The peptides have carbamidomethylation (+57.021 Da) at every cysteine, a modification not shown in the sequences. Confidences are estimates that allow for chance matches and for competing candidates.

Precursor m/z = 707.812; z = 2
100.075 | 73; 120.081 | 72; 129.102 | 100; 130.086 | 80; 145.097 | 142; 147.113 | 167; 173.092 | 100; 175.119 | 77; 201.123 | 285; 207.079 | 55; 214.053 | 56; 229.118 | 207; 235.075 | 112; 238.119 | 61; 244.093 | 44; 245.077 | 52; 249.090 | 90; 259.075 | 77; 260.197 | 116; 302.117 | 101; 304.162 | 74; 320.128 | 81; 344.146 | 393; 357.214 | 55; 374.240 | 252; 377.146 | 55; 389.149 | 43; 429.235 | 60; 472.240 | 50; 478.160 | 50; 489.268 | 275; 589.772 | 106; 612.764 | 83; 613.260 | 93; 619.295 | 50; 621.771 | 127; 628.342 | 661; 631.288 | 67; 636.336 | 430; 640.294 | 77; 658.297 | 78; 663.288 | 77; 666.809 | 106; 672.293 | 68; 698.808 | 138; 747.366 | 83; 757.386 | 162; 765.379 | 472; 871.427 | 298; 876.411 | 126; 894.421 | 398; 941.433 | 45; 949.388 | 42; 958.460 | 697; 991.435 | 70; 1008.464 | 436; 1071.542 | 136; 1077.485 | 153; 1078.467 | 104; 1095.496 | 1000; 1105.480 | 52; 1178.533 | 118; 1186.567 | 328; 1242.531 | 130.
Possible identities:
* ATM(+15.99)SNEEFDNLK (very high)
PTMs: oxidation on M3
Explained intensity: 60%
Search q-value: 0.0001
Annotation:
ion	m/z
imm F	120.081
y1-H2O	129.102
y1-NH3	130.086
a2	145.097
y1	147.113
b2	173.092
int. M(+15.99)S-CO	207.079
int. M(+15.99)S	235.075
int. NE	244.093
int. TM(+15.99)	249.090
y2	260.197
b3-H2O	302.117
b3	320.128
y3-NH3	357.214
y3	374.240
int. FDN	377.146
b4-H2O	389.149
y4-NH3	472.240
int. M(+15.99)SNE	478.160
y4	489.268
y10-CH4SO++	589.772
y10-H2O++	612.764
y10-NH3++	613.260
y10++	621.771
y5	636.336
y11-CH4SO++	640.294
y11-H2O++	663.288
y11++	672.293
precursor-H2O++	698.808
y6-H2O	747.366
y6	765.379
y7-H2O	876.411
y7	894.421
y8-NH3	991.435
y8	1008.464
y9-H2O	1077.485
y9-NH3	1078.467
y9	1095.496
y10-CH4SO	1178.533
y10	1242.531
Another precursor seems to contribute: VEDLSNEPQVER (2+), giving y1 175.119, b2 229.118, y2 304.162, b3 344.146, y5 628.342, y6 757.386, y7 871.427, y8 958.460, y9 1071.542, y10 1186.567

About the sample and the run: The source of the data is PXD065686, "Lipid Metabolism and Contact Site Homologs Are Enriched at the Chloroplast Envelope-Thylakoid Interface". The material is from Lathyrus oleraceus. The sample: material: chloroplast membrane fraction; extract: sucrose gradient membrane fraction, in-gel tryptic digest. Digestion of the proteins employed trypsin. Instrument: Orbitrap Eclipse.